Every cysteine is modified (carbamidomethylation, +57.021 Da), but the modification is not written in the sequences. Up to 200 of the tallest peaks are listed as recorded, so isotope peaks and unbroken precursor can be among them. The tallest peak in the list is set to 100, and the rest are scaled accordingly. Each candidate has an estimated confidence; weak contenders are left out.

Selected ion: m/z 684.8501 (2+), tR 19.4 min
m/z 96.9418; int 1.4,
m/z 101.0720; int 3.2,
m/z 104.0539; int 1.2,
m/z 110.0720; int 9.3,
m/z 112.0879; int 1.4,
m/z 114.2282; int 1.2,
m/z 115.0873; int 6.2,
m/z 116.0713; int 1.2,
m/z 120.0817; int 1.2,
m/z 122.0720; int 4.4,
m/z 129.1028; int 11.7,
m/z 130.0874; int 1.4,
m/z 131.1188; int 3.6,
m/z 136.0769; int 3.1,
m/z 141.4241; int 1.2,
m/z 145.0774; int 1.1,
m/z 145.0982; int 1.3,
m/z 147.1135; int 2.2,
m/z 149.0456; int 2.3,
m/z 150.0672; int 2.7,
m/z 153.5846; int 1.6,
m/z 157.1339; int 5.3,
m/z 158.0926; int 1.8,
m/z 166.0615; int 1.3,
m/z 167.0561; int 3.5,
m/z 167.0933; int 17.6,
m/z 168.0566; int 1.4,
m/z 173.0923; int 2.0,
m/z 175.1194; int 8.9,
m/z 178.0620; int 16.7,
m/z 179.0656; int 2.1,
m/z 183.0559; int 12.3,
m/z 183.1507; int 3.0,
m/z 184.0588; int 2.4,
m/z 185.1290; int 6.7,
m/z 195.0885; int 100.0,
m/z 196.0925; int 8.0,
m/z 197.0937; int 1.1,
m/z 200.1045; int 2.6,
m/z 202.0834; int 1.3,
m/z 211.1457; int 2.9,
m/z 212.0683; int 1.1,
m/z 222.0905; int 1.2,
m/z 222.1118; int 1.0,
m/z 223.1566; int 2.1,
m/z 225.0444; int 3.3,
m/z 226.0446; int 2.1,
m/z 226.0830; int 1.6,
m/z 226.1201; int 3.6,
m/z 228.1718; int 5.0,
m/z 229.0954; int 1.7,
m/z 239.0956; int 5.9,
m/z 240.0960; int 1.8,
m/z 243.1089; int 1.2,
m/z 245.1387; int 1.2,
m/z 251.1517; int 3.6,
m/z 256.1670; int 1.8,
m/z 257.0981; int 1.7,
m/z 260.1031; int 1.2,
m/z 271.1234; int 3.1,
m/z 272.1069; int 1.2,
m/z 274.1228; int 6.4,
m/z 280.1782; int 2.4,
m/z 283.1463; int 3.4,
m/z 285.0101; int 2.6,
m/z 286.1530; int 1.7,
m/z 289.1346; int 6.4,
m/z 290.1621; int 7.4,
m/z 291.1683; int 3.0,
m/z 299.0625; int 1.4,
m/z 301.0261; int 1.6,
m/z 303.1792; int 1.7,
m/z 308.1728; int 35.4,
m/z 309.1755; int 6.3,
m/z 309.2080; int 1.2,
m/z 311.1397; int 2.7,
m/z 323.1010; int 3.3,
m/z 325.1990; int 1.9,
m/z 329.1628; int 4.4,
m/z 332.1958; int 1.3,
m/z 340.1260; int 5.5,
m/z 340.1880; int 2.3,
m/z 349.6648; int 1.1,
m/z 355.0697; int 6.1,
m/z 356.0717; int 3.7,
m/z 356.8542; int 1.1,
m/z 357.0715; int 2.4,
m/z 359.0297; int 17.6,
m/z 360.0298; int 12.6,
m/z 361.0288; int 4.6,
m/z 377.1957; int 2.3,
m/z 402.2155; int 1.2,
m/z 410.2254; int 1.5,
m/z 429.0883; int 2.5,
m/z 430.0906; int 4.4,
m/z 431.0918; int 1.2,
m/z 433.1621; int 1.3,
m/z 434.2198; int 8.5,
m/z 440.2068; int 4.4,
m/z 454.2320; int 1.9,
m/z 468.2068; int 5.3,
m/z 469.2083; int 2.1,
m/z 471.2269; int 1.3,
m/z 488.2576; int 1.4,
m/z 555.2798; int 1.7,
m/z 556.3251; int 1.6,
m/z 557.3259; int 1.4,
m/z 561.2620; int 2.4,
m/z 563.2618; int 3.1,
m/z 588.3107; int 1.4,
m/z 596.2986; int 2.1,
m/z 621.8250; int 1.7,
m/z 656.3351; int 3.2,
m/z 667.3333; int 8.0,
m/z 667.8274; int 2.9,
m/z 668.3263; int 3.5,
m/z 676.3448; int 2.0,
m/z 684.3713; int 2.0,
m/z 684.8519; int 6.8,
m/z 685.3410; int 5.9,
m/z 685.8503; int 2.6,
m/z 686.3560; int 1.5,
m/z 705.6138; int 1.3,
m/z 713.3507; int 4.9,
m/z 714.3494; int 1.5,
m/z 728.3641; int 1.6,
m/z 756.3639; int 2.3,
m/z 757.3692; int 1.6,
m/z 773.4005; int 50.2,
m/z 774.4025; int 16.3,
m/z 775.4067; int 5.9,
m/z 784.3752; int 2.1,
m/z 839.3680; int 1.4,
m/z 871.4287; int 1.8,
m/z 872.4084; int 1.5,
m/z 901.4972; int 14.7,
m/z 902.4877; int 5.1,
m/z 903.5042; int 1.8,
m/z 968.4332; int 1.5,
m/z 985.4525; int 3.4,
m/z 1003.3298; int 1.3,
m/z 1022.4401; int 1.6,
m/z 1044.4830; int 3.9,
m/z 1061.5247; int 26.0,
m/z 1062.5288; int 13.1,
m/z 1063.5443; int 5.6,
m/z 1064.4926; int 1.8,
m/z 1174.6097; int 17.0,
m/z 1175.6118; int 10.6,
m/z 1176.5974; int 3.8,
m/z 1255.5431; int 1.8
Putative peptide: GHLCKPIEMQR - 99%
Modified residues: only the fixed ones | Monoisotopic mass: 1367.6802 Da | Precursor error: +4.0 ppm | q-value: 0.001 | Protein: Uncharacterized protein (KsCSTR_32730, Q1Q4L1) | Neutral mass: 1367.686 Da | Order not fixed by the main ion series: none
Fragment matches:
* 175.1194 = y1 +R
* 303.1792 = y2 +Q
* 434.2198 = y3 +M
* 563.2618 = y4 +E
* 676.3448 = y5 +I
* 773.4005 = y6 +P
* 901.4972 = y7 +K
* 1061.5247 = y8 +C
* 1174.6097 = y9 +L
* 656.3351 = y10^2 +H
* 195.0885 = b2 +GH
* 308.1728 = b3 +L
* 468.2068 = b4 +C
* 596.2986 = b5 +K
* 158.0926 = y1-NH3
* 286.1530 = y2-NH3
* 290.1621 = b3-H2O
* 167.0933 = a2
* 280.1782 = a3
* 440.2068 = a4
* 684.8519 = precursor^2
* 183.1507 = internal PI-CO
* 211.1457 = internal PI
* 223.1566 = internal HL-CO
* 251.1517 = internal HL
* 274.1228 = internal LC
* 289.1346 = internal CK
* 340.1880 = internal PIE
* 402.2155 = internal LCK
* 471.2269 = internal PIEM
* 101.0720 = imm(Q)
* 104.0539 = imm(M)
* 110.0720 = imm(H)
* 112.0879 = imm(R-NH3)
* 196.0925 = b2 iso1
* 197.0937 = b2 iso2
* 291.1683 = b3-H2O iso1
* 309.1755 = b3 iso1
* 469.2083 = b4 iso1
* 774.4025 = y6 iso1
* 775.4067 = y6 iso2
* 1062.5288 = y8 iso1
* 1175.6118 = y9 iso1

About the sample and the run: Species listed for the study: Candidatus Kuenenia stuttgartensis and Candidatus Brocadia sapporoensis. Protease for the digest: trypsin. Mass spectrometer Q Exactive, fragmentation HCD.